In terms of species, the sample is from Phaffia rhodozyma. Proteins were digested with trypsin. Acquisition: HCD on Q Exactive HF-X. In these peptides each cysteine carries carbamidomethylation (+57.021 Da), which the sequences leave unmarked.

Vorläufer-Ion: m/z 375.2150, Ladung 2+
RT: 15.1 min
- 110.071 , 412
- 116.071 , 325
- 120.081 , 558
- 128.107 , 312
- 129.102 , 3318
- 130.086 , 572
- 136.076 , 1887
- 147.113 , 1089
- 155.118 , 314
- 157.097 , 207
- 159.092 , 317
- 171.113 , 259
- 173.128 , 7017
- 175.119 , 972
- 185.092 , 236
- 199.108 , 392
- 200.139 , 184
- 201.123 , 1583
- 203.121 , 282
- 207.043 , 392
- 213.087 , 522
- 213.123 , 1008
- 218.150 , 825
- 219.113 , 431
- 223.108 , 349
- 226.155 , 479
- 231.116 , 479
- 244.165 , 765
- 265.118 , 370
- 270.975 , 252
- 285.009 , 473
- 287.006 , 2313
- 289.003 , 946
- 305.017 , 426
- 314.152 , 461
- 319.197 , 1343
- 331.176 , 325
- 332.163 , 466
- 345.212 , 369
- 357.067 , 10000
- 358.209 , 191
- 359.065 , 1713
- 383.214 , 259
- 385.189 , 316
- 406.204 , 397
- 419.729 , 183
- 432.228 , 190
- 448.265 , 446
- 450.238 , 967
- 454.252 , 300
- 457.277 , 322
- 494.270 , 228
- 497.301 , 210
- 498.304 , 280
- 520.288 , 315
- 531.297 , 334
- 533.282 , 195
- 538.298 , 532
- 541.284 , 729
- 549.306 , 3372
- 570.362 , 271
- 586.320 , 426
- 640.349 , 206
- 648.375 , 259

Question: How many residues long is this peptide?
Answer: The peptide has 7 residues.

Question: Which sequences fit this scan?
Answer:
#1 TVVMTAK - almost certain, 99%

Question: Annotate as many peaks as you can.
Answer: 147.113: y1 | 218.150: y2 | 319.197: y3 | 450.238: y4 | 549.306: y5 | 648.375: y6 | 201.123: b2 | 129.102: y1-H2O | 130.086: y1-NH3 | 200.139: y2-H2O | 432.228: y4-H2O | 531.297: y5-H2O | 173.128: a2 | 314.152: int. VMT-H2O | 332.163: int. VMT
Further peaks fit a co-eluting peptide: TPSPTVSAAHR (3+, m/z 375.20): 175.119: y1 | 199.108: b2 | 383.214: y3 | 454.252: y4 | 541.284: y5 | 640.349: y6